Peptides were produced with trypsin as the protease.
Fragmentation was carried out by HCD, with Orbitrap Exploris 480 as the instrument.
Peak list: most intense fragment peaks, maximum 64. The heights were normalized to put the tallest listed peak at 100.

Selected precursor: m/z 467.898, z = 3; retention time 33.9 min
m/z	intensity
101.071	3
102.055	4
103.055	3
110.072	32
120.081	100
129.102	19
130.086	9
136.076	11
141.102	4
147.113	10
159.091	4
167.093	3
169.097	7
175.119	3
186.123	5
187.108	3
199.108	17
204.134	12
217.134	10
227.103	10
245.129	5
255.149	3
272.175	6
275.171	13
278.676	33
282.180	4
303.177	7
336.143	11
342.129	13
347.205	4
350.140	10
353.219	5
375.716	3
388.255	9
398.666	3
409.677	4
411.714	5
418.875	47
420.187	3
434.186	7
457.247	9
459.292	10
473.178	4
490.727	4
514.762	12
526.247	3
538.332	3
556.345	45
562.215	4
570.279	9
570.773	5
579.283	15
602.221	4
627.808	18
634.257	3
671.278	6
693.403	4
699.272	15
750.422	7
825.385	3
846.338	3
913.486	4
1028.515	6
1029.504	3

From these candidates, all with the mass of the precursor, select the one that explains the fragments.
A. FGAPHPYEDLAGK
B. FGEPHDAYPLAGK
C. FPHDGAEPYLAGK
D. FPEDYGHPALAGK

D; FPEDYGHPALAGK.

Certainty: firm, 99%
Interpreted peaks:
| m/z | ion |
|---|---|
| 102.055 | imm E |
| 110.072 | imm H |
| 120.081 | imm F |
| 129.102 | y1-H2O |
| 130.086 | y1-NH3 |
| 136.076 | imm Y |
| 141.102 | internal PA-CO |
| 147.113 | y1 |
| 169.097 | internal PA |
| 186.123 | y2-H2O |
| 187.108 | y2-NH3 |
| 199.108 | internal PE-CO |
| 204.134 | y2 |
| 217.134 | a2 |
| 227.103 | internal PE |
| 245.129 | b2 |
| 275.171 | y3 |
| 278.676 | y6++ |
| 282.180 | internal PAL |
| 342.129 | internal PED |
| 347.205 | y7++ |
| 353.219 | internal PALA |
| 375.716 | y8++ |
| 388.255 | y4 |
| 418.875 | y12+++ |
| 457.247 | y9++ |
| 459.292 | y5 |
| 473.178 | internal DYGH |
| 514.762 | y10++ |
| 556.345 | y6 |
| 562.215 | internal PEDYG |
| 570.279 | y11-H2O++ |
| 570.773 | y11-NH3++ |
| 579.283 | y11++ |
| 627.808 | y12++ |
| 693.403 | y7 |
| 699.272 | internal PEDYGH |
| 750.422 | y8 |
| 846.338 | b7 |
| 913.486 | y9 |
| 1028.515 | y10 |